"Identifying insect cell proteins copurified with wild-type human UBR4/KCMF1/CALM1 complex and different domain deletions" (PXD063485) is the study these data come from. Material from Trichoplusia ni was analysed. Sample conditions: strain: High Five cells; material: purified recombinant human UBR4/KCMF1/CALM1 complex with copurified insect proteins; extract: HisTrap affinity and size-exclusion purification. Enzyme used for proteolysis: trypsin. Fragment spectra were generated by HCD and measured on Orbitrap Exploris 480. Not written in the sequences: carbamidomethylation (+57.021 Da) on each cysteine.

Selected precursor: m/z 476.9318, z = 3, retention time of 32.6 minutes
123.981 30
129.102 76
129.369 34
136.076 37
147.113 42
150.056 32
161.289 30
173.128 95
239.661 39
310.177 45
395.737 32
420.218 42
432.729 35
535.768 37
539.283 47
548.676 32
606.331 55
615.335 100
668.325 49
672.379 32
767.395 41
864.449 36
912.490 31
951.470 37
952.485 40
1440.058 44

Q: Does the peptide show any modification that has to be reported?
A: No modification to report.

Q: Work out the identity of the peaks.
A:
- 129.102: y1-H2O
- 668.325: y5
- 539.283: y4
- 310.177: y2
- 147.113: y1
- 767.395: y6
- 239.661: b4^2+
- 535.768: y9-H2O^2+
- 136.076: imm. Y
- 864.449: y7
- 432.729: y7^2+

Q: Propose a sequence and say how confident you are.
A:
- KVIHSPVETQYK, probability 99%

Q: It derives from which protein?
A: Unconventional myosin-XVIIIa isoform X1 (LOC113493528, A0A7E5VGE2), residues 245 to 256.

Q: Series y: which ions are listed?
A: y1, y2, y4, y5, y6 and y7.

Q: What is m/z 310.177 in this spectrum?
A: m/z 310.177 represents y2, namely the last 2 residues (YK), charge 1+.

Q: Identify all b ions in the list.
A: b4.